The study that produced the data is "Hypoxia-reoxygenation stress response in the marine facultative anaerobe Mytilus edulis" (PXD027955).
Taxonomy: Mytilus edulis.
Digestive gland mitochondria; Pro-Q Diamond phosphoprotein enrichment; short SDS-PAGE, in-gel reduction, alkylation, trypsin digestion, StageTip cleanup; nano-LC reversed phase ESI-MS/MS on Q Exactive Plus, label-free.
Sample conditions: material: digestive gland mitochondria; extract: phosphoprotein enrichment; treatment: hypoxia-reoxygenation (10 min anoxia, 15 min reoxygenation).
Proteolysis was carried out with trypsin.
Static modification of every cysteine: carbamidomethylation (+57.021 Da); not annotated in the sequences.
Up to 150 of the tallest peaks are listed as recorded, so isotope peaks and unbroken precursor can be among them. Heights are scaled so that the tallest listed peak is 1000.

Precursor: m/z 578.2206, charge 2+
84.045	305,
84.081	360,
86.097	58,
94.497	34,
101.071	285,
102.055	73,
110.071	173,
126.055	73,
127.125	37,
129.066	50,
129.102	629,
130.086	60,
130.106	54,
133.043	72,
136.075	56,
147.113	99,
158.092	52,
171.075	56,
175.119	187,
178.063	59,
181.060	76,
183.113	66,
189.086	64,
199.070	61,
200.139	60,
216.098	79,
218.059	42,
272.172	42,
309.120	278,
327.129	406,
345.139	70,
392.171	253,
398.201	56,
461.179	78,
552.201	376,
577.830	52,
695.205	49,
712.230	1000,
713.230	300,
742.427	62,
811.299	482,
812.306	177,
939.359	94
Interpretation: ESQVCCGCR - very high, 99%
PTMs: only the fixed ones
Calculated monoisotopic mass: 1154.4267 Da
Bonds covered: 6 of 8
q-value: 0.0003
Peaks accounted for: 175.119: y1+; 392.171: y3+; 552.201: y4+; 712.230: y5+; 811.299: y6+; 939.359: y7+; 345.139: b3+; 158.092: y1-NH3+; 695.205: y5-NH3+; 199.070: b2-H2O+; 327.129: b3-H2O+; 102.055: a1+; 189.086: a2+; 216.098: internal SQ; 218.059: internal CG; 84.045: immonium E-H2O; 101.071: immonium Q; 133.043: immonium C(cam); 713.230: y5+ 13C; 812.306: y6+ 13C